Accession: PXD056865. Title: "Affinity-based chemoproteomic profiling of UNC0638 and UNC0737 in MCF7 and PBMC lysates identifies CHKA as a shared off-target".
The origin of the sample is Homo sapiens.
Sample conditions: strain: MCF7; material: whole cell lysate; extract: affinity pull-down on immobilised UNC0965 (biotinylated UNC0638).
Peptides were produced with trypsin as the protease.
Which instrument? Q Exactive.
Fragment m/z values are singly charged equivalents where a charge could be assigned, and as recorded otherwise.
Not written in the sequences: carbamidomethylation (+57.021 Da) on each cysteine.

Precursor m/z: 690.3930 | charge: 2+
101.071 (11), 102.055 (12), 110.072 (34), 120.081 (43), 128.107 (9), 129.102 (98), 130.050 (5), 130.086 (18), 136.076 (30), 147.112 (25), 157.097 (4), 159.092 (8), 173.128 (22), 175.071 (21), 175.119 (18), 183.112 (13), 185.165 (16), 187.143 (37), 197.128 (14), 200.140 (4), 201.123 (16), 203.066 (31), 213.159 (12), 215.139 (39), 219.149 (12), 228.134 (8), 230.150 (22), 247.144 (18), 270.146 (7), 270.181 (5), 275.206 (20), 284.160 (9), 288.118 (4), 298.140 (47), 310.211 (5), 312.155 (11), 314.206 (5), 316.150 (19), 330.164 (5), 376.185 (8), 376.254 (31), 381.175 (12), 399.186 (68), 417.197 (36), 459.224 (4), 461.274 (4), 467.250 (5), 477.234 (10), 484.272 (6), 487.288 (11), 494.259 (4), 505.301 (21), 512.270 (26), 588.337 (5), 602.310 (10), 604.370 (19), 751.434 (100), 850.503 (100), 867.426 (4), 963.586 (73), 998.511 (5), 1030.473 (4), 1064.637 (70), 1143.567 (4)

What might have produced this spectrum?
DSLTLVFVETKK
Chance of being right: 0.99
Could also be: n/a

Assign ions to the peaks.
immonium E (102.055); immonium F (120.081); y1-H2O (129.102); y1-NH3 (130.086); y1 (147.112); int. SL-CO (173.128); a2 (175.071); int. SL-H2O (183.112); int. LV-CO (185.165); int. LT-CO (187.143); int. LT-H2O (197.128); int. SL (201.123); b2 (203.066); int. LV (213.159); int. LT (215.139); int. VF-CO (219.149); int. TK (230.150); int. VF (247.144); y2 (275.206); b3-H2O (298.140); int. VET-H2O (312.155); int. TLV (314.206); b3 (316.150); int. VET (330.164); int. FVE (376.185); y3 (376.254); b4-H2O (399.186); b4 (417.197); int. TLVF (461.274); int. FVET (477.234); y4-H2O (487.288); y4 (505.301); b5-H2O (512.270); y5 (604.370); y6 (751.434); y7 (850.503); y8 (963.586); y9 (1064.637)

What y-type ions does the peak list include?
y1, y2, y3, y4, y5, y6, y7, y8 and y9.

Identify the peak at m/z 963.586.
Peak at m/z 963.586, assigned y8: the last 8 residues (LVFVETKK), charge 1+.